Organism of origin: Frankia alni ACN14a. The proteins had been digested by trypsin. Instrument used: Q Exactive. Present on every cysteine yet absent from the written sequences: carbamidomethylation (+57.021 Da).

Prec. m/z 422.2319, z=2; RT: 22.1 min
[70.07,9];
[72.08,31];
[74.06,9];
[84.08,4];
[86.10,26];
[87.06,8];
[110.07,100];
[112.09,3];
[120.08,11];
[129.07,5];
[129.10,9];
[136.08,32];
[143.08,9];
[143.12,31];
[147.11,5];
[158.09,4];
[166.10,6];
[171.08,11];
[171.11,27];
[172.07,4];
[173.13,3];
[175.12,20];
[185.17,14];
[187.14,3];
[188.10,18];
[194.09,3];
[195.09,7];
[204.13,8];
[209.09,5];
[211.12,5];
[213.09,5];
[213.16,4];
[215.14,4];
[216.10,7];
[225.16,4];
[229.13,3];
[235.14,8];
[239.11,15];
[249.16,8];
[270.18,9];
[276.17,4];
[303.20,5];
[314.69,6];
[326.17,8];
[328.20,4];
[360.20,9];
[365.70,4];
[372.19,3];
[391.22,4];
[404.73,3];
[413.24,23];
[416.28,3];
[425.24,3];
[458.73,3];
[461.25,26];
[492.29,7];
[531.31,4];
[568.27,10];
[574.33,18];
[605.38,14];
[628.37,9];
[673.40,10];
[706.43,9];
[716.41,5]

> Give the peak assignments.
| m/z | ion |
|---|---|
| 147.11 | y1 +K |
| 204.13 | y2 +G |
| 303.20 | y3 +V |
| 416.28 | y4 +L |
| 531.31 | y5 +D |
| 628.37 | y6 +P |
| 314.69 | y6^2 |
| 216.10 | b2 +NT |
| 129.10 | y1-18 |
| 87.06 | a1 |
| 188.10 | a2 |
| 326.17 | internal-PDL |
| 425.24 | internal-PDLV |
| 70.07 | P immonium |
| 72.08 | V immonium |
| 74.06 | T immonium |
| 84.08 | K-17 immonium |
| 86.10 | L/I immonium |

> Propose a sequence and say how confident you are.
NTPDLVGK, 0.99
Likely interfering peptide: AVVITGAGR, 2+, precursor 422.26. Ions: b2 171.11, y1 175.12, b3 270.18, y4 360.20, y5 461.25, y6 574.33, y7 673.40